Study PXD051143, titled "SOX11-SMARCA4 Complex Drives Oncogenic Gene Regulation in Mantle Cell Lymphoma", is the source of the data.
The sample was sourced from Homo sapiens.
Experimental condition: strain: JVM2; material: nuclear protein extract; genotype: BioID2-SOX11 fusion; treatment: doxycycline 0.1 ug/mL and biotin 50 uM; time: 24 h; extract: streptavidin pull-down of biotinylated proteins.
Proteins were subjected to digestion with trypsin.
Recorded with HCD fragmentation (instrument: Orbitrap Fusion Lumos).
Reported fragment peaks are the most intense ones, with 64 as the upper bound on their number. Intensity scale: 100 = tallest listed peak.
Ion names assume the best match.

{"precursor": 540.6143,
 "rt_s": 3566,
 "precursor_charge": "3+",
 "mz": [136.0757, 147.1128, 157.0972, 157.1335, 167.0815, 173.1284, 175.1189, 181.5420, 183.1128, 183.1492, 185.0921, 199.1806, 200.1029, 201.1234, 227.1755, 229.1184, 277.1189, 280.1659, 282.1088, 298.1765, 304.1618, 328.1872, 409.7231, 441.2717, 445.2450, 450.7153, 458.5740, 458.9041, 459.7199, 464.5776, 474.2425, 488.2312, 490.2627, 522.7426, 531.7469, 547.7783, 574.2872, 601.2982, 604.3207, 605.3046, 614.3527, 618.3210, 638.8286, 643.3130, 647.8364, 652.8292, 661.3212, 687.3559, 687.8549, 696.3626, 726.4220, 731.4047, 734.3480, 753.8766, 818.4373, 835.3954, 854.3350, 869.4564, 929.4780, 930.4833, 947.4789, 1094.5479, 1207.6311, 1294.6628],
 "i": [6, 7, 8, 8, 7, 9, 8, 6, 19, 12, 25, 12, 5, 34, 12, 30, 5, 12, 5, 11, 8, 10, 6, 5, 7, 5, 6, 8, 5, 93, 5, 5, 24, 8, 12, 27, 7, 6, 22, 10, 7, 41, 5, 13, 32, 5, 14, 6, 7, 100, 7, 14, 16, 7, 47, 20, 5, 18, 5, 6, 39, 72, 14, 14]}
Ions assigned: int(PS-CO) at 157.0972; int(PS-H2O) at 167.0815; y1+ at 175.1189; int(PS) at 185.0921; a2+ at 201.1234; b2+ at 229.1184; int(FE) at 277.1189; a3+ at 298.1765; y2+ at 304.1618; y6++ at 409.7231; int(PSIF) at 445.2450; y11+++ at 464.5776; y7++ at 474.2425; y3+ at 490.2627; y8++ at 547.7783; int(PSIFE) at 574.2872; y4-NH3+ at 601.2982; y9++ at 604.3207; y4+ at 618.3210; y10-H2O++ at 638.8286; y10++ at 647.8364; int(PSIFES) at 661.3212; y11-H2O++ at 687.3559; y11-NH3++ at 687.8549; y11++ at 696.3626; y5+ at 731.4047; y12++ at 753.8766; y6+ at 818.4373; y7-H2O+ at 929.4780; y7-H2O+ isotope at 930.4833; y7+ at 947.4789; y8+ at 1094.5479; y9+ at 1207.6311; y10+ at 1294.6628
Peptide: LDPSIFESLQK(cm)ER
Confidence in the match: 75%
Next best: none close
Observed mass: 1618.821 Da